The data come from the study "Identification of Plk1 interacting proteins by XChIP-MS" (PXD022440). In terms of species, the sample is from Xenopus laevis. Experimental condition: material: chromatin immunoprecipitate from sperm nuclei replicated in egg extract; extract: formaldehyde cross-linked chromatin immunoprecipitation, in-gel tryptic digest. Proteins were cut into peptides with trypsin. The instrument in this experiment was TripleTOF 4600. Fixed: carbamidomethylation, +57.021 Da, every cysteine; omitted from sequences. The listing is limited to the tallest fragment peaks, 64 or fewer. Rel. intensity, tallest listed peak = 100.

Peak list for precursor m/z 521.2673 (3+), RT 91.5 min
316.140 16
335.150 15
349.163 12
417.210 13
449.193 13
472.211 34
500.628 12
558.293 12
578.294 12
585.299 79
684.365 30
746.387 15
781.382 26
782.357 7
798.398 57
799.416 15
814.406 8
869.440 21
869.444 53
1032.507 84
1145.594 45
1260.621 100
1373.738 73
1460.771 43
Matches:
  TSLDLYANVIHCR: very high
Formula: C67H108N20O21S
Calculated monoisotopic mass: 1560.7719 Da
Matched intensity: 62%
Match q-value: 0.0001
Peak annotations: y10 at 1260.62 | y8 at 1032.51 | y4 at 585.30 | y6 at 798.40 | y9 at 1145.59 | y3 at 472.21 | y5 at 684.37 | y6-17 at 781.38 | y7 at 869.44 | y2 at 335.15